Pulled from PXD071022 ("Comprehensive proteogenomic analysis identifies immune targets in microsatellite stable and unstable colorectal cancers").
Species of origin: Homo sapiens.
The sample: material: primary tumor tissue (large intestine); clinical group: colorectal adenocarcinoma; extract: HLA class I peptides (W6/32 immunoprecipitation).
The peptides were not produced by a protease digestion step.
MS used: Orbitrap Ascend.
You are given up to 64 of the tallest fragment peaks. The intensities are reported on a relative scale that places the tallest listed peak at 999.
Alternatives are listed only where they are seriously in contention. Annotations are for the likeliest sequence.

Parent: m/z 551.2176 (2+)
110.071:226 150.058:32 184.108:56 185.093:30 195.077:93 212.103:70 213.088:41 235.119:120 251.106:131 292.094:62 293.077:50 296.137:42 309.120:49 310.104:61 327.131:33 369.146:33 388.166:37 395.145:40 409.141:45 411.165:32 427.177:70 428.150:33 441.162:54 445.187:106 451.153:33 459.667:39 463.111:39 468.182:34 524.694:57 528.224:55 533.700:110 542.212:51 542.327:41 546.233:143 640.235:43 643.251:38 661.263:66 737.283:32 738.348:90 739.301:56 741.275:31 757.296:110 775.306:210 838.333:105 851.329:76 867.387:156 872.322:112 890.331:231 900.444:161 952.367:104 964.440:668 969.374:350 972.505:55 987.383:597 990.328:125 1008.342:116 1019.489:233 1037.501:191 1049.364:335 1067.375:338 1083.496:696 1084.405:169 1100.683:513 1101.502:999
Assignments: y1 = 150.058; y2 = 251.106; y3 = 388.166; y4 = 445.187; y5 = 546.233; y6 = 661.263; y7 = 775.306; y8 = 890.331; y9 = 987.383; b2 = 212.103; b3 = 327.131; b8 = 851.329; b9 = 952.367; y4-H2O = 427.177; y5-H2O = 528.224; y6-H2O = 643.251; y7-H2O = 757.296; y8-H2O = 872.322; y9-H2O = 969.374; b2-NH3 = 195.077; b3-H2O = 309.120; b3-NH3 = 310.104; b9-NH3 2+ = 468.182; a2 = 184.108; precursor-H2O 2+ = 542.212; int(TGH) = 296.137; int(DTGH) = 411.165; immonium H = 110.071
Match: NPDNDTGHTM - firm
Modified residues: none
Precursor mass error: +1.2 ppm
Cleavages seen: 9 of 9
Protein's organism: Homo sapiens
Precursor neutral mass: 1100.421 Da
Residues the ladder does not order: none